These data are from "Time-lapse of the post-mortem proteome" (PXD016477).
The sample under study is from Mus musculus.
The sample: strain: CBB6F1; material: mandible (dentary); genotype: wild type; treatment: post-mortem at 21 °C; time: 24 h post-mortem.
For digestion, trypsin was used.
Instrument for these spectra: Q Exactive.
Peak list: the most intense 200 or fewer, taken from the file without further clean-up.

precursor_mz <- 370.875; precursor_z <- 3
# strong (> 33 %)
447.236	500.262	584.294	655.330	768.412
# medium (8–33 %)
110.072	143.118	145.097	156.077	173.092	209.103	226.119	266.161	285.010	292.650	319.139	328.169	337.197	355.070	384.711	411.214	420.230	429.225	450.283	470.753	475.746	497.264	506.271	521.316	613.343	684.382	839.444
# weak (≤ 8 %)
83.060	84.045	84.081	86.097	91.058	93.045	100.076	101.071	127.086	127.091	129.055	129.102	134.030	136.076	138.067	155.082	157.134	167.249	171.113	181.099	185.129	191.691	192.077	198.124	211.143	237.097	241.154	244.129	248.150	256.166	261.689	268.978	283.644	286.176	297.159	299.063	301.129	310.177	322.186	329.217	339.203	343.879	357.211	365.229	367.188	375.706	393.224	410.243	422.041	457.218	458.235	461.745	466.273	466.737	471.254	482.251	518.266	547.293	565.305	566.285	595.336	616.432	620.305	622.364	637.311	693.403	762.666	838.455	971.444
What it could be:
  VATALAHKYH - 99%
Mods: none; Molecular formula: C51H79N15O13; Bond coverage: 9 of 9; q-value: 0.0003; Precursor neutral mass: 1109.603 Da; Residues whose order the peaks leave open: none
Ions assigned: 655.330 -> y5, 584.294 -> y4, 768.412 -> y6, 447.236 -> y3, 500.262 -> internal-AHKY, 420.230 -> y7++, 384.711 -> y6++, 156.077 -> y1, 319.139 -> y2, 839.444 -> y7, 226.119 -> internal-ATA-H2O, 292.650 -> y4++, 470.753 -> y8++, 328.169 -> y5++, 266.161 -> internal-HK, 143.118 -> a2, 497.264 -> y9-H2O++, 173.092 -> internal-AT, 145.097 -> internal-AT-CO, 429.225 -> y3-H2O, 110.072 -> imm. H, 506.271 -> y9++, 337.197 -> internal-AHK, 209.103 -> internal-AH, 450.283 -> internal-LAHK, 171.113 -> b2, 566.285 -> y4-H2O, 286.176 -> internal-TAL, 155.082 -> internal-AT-H2O, 322.186 -> internal-LAH, 157.134 -> internal-AL-CO, 86.097 -> imm. L/I, 393.224 -> internal-ALAH, 185.129 -> internal-AL, 301.129 -> y2-H2O, 471.254 -> y8++ isotope, 244.129 -> internal-ATA, 461.745 -> y8-H2O++, 357.211 -> internal-ATAL, 256.166 -> internal-ALA, 84.081 -> imm. K-NH3, 138.067 -> y1-H2O, 136.076 -> imm. Y